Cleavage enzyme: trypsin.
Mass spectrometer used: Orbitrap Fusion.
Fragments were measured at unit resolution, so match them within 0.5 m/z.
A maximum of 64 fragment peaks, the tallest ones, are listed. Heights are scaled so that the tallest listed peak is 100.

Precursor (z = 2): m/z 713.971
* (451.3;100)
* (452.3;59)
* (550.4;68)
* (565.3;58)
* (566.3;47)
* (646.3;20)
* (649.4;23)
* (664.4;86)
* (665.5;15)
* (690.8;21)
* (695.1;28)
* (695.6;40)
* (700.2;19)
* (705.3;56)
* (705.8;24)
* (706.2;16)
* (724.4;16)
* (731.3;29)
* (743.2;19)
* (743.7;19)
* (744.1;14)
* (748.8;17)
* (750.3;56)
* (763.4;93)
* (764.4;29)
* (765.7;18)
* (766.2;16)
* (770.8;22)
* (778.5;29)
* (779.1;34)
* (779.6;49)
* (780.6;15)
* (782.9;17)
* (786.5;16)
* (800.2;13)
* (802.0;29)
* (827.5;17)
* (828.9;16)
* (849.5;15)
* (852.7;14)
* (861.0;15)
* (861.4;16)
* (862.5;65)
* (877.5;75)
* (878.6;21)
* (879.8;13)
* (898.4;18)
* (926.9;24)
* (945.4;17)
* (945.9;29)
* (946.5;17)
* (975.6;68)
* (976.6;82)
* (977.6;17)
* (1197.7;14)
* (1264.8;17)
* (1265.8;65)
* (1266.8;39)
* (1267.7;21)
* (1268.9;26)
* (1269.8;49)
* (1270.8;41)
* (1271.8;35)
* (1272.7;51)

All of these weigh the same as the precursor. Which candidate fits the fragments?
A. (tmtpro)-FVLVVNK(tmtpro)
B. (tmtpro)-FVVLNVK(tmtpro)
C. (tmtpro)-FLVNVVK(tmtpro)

C, (tmtpro)-FLVNVVK(tmtpro). Matched b and y ions stand at 8 for A, 8 for B and 12 for C.

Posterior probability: 99%
What each peak is: y1 = 451.3, y2 = 550.4, b2 = 565.3, y3 = 649.4, b3 = 664.4, b3+i = 665.5, y4 = 763.4, y4+i = 764.4, b4 = 778.5, y5 = 862.5, b5 = 877.5, b5+i = 878.6, y6 = 975.6, b6 = 976.6, b6+i = 977.6